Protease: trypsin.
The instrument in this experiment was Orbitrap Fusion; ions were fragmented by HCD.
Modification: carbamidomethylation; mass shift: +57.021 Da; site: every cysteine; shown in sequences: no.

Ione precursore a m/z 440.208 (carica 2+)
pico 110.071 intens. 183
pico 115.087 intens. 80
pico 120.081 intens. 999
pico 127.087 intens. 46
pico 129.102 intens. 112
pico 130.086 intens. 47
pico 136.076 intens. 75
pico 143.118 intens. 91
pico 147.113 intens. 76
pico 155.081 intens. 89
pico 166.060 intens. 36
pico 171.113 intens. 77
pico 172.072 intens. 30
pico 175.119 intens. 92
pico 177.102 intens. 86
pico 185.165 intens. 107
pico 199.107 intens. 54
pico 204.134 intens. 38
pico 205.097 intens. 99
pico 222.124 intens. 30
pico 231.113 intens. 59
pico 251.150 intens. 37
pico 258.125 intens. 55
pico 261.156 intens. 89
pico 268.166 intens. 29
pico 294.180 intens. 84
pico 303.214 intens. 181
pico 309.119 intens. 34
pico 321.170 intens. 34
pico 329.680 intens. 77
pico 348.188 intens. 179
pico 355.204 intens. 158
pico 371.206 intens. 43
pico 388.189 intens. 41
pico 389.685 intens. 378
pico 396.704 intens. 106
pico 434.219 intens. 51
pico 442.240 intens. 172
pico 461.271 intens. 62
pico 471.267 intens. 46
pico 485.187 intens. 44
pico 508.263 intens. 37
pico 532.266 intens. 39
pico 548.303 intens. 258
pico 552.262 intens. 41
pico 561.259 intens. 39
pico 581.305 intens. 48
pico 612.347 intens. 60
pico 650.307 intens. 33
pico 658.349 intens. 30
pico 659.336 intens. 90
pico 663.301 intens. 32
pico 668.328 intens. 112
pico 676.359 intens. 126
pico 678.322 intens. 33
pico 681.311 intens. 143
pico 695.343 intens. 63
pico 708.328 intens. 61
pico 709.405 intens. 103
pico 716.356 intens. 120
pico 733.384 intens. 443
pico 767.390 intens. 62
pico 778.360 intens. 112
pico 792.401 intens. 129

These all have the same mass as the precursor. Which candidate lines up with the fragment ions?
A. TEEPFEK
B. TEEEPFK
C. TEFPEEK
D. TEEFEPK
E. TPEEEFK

Choice E, TPEEEFK. Matched fragment ions of the b and y series: 3 for A, 4 for B, 3 for C, 3 for D and 7 for E.

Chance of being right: 0.98
Annotation: immonium F (120.081), y6++ (389.685), y5+ (681.311), y6+ (778.360), y1-H2O+ (129.102), y2+ (294.180), a2+ (171.113), y1+ (147.113), b2+ (199.107), y1-NH3+ (130.086), int PEEE (485.187), y4+ (552.262), y5-H2O+ (663.301)